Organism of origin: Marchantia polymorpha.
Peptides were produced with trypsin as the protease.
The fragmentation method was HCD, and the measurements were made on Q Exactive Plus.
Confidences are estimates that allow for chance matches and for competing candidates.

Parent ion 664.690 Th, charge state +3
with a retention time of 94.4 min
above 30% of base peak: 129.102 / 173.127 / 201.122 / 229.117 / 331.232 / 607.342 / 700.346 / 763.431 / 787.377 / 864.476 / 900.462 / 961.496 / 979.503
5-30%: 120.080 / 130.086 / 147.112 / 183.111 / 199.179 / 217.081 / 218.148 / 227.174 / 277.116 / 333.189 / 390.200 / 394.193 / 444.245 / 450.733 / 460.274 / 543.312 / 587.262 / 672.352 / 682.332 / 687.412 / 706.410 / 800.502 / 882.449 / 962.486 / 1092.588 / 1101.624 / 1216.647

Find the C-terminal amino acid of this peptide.
Residue: lysine (K).

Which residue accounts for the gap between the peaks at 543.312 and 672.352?
The peaks are 129.040 apart, matching glutamate (E) with residue mass 129.043.

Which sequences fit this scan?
{"TVKDVEDLLDTGVFELAK": "very high"}

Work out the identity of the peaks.
- 120.08: Imm-F
- 129.10: y1-H2O
- 130.09: y1-NH3
- 147.11: y1
- 173.13: a2
- 183.11: b2-H2O
- 199.18: internal LL-CO
- 201.12: b2
- 217.08: internal DT
- 218.15: y2
- 227.17: internal LL
- 277.12: internal FE
- 331.23: y3
- 390.20: internal FEL
- 394.19: b7^2+
- 444.25: b4
- 450.73: b8^2+
- 460.27: y4
- 543.31: b5
- 607.34: y5
- 672.35: b6
- 706.41: y6
- 763.43: y7
- 787.38: b7
- 864.48: y8
- 882.45: b8-H2O
- 900.46: b8
- 961.50: y9-H2O
- 962.49: y9-NH3
- 979.50: y9
- 1092.59: y10
Probable second peptide in the scan: IDSDVLQLLWK (2+), giving b2 229.12, y2 333.19, y5 687.41, y6 800.50, y9 1101.62, y10 1216.65